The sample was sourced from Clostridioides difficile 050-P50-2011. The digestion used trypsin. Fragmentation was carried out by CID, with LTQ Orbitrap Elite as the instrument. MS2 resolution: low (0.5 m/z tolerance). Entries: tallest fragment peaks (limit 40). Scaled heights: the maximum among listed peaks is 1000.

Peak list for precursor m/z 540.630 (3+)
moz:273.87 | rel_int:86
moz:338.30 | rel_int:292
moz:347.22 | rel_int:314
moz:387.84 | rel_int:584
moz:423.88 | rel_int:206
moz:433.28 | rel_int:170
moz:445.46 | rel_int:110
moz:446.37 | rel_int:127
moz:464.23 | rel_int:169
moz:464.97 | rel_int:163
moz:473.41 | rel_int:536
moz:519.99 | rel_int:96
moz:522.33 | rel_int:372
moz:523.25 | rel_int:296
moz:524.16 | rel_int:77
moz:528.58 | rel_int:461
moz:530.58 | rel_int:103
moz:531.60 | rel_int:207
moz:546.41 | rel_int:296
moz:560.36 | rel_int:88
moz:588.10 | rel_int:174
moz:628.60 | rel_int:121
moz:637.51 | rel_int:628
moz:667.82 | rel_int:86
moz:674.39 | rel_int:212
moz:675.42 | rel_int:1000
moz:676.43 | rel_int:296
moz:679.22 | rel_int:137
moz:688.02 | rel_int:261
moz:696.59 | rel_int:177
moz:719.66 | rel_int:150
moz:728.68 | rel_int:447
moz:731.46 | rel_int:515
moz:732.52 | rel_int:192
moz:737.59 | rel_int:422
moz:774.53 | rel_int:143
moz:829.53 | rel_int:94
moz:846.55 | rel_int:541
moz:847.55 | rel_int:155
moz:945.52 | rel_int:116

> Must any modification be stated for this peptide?
No modifications to list.

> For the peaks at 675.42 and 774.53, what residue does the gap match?
Measured gap 99.11 versus residue mass 99.07: a match to valine (V).

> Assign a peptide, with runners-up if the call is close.
HVPVIEVDGNNVTVK, almost certain

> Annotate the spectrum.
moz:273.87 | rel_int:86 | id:b5 2+
moz:338.30 | rel_int:292 | id:?
moz:347.22 | rel_int:314 | id:y3
moz:387.84 | rel_int:584 | id:b7 2+
moz:423.88 | rel_int:206 | id:y8 2+
moz:433.28 | rel_int:170 | id:b4
moz:445.46 | rel_int:110 | id:b8 2+
moz:446.37 | rel_int:127 | id:y4
moz:464.23 | rel_int:169 | id:?
moz:464.97 | rel_int:163 | id:b9-H2O 2+ or y9-NH3 2+
moz:473.41 | rel_int:536 | id:y9 2+
moz:519.99 | rel_int:96 | id:?
moz:522.33 | rel_int:372 | id:?
moz:523.25 | rel_int:296 | id:?
moz:524.16 | rel_int:77 | id:?
moz:528.58 | rel_int:461 | id:?
moz:530.58 | rel_int:103 | id:?
moz:531.60 | rel_int:207 | id:?
moz:546.41 | rel_int:296 | id:b5
moz:560.36 | rel_int:88 | id:y5
moz:588.10 | rel_int:174 | id:b11 2+
moz:628.60 | rel_int:121 | id:b12-H2O 2+
moz:637.51 | rel_int:628 | id:b12 2+
moz:667.82 | rel_int:86 | id:?
moz:674.39 | rel_int:212 | id:y6
moz:675.42 | rel_int:1000 | id:b6
moz:676.43 | rel_int:296 | id:b6 isotope
moz:679.22 | rel_int:137 | id:?
moz:688.02 | rel_int:261 | id:b13 2+
moz:696.59 | rel_int:177 | id:?
moz:719.66 | rel_int:150 | id:?
moz:728.68 | rel_int:447 | id:?
moz:731.46 | rel_int:515 | id:y7
moz:732.52 | rel_int:192 | id:y7 isotope
moz:737.59 | rel_int:422 | id:b14 2+
moz:774.53 | rel_int:143 | id:b7
moz:829.53 | rel_int:94 | id:?
moz:846.55 | rel_int:541 | id:y8
moz:847.55 | rel_int:155 | id:y8 isotope
moz:945.52 | rel_int:116 | id:y9

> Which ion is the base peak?
The peak at m/z 675.42 belongs to b6, i.e. the first 6 residues (HVPVIE), charge 1+.